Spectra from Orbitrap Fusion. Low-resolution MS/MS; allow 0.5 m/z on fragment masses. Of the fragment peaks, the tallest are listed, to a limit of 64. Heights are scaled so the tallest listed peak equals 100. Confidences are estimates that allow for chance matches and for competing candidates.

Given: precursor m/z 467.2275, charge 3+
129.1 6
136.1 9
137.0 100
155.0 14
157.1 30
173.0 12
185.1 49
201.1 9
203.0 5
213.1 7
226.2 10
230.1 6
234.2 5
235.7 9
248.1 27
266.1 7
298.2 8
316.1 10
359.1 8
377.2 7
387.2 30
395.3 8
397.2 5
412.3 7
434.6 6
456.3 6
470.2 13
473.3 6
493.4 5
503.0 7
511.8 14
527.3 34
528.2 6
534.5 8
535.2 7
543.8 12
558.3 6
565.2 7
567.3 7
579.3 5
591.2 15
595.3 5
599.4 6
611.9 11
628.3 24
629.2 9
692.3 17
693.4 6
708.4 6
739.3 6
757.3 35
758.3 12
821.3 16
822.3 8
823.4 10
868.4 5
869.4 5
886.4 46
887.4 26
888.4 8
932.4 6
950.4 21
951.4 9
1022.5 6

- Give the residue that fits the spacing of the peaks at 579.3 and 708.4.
  Difference 129.1, in line with glutamate (E) (residue mass 129.0).

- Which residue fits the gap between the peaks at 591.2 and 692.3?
  They sit 101.1 apart, and that matches threonine (T) (residue mass 101.0).

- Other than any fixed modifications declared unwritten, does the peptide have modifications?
  Yes, list a heavy SILAC label on K4, oxidation on M9 and a heavy SILAC label on R12.

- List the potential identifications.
  LAEK(+8.01)EETGM(+15.99)AMR(+10.01)
Estimated confidence: 0.99

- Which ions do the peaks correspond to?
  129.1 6 ?
136.1 9 ?
137.0 100 ?
155.0 14 ?
157.1 30 a2
173.0 12 ?
185.1 49 y1 or b2
201.1 9 ?
203.0 5 ?
213.1 7 ?
226.2 10 ?
230.1 6 ?
234.2 5 ?
235.7 9 ?
248.1 27 ?
266.1 7 ?
298.2 8 y2-H2O
316.1 10 y2
359.1 8 ?
377.2 7 ?
387.2 30 y3
395.3 8 ?
397.2 5 ?
412.3 7 ?
434.6 6 ?
456.3 6 ?
470.2 13 ?
473.3 6 ?
493.4 5 ?
503.0 7 ?
511.8 14 ?
527.3 34 ?
528.2 6 ?
534.5 8 ?
535.2 7 ?
543.8 12 y9^2+
558.3 6 ?
565.2 7 ?
567.3 7 ?
579.3 5 b5
591.2 15 y5
595.3 5 ?
599.4 6 ?
611.9 11 ?
628.3 24 ?
629.2 9 ?
692.3 17 y6
693.4 6 y6 13C
708.4 6 b6
739.3 6 ?
757.3 35 ?
758.3 12 ?
821.3 16 y7
822.3 8 y7 13C
823.4 10 ?
868.4 5 ?
869.4 5 ?
886.4 46 ?
887.4 26 ?
888.4 8 ?
932.4 6 y8-H2O
950.4 21 y8
951.4 9 y8 13C
1022.5 6 ?

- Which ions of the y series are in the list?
  y2, y3, y5, y6, y7, y8 and y9.

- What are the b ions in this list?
  b5 and b6.

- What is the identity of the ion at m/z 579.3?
  Peak at m/z 579.3, assigned b5: the first 5 residues (LAEKE), charge 1+.

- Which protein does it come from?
  Protein-glutamine gamma-glutamyltransferase 2 (TGM2, P21980), residues 465 to 476.